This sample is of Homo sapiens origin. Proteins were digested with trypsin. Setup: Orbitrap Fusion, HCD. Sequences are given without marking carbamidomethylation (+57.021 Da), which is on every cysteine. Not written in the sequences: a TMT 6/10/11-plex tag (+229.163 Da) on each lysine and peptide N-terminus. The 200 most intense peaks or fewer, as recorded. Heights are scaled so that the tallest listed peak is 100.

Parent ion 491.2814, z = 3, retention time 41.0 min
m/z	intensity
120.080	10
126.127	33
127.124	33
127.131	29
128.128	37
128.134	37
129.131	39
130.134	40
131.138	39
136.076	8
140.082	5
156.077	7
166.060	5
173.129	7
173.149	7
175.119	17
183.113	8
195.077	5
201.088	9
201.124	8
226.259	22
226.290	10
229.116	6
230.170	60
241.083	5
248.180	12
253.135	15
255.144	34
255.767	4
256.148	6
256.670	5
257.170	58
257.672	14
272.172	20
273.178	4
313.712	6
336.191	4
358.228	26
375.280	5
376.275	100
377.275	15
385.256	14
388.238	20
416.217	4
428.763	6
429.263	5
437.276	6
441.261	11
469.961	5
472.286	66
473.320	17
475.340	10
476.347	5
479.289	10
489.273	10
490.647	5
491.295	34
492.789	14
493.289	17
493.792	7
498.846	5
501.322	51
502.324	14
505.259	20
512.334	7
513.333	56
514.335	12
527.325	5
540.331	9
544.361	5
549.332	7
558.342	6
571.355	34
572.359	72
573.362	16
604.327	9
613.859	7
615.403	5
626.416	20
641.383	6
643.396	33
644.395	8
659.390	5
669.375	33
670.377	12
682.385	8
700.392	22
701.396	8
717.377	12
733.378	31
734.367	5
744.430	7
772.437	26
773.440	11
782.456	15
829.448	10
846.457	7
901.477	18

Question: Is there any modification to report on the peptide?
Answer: No, nothing to report.

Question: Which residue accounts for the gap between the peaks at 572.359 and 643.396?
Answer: Between the peaks lies a gap of 71.037, matching alanine (A), for which the residue mass is 71.037.

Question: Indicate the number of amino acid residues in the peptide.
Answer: 12 residues long.

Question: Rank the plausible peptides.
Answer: TGIAAEEVSLPR
Probability: 99%

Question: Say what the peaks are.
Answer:
* 126.127 = tag reporter
* 127.124 = tag reporter
* 127.131 = tag reporter
* 128.128 = tag reporter
* 128.134 = tag reporter
* 129.131 = tag reporter
* 130.134 = tag reporter
* 131.138 = tag reporter
* 175.119 = y1
* 230.170 = intact tag
* 255.144 = y2-NH3
* 256.148 = y2-NH3 iso1
* 272.172 = y2
* 273.178 = y2 iso1
* 385.256 = y3
* 388.238 = b2
* 472.286 = y4
* 473.320 = a3
* 501.322 = b3
* 502.324 = b3 iso1
* 544.361 = a4
* 571.355 = y5
* 572.359 = b4
* 573.362 = b4 iso1
* 615.403 = a5
* 643.396 = b5
* 644.395 = b5 iso1
* 682.385 = y6-H2O
* 700.392 = y6
* 701.396 = y6 iso1
* 772.437 = b6
* 773.440 = b6 iso1
* 829.448 = y7
* 901.477 = b7

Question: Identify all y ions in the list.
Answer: y1, y2, y3, y4, y5, y6 and y7.

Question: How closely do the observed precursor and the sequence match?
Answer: Compared with the calculated m/z (491.2821), the error amounts to -1.4 ppm.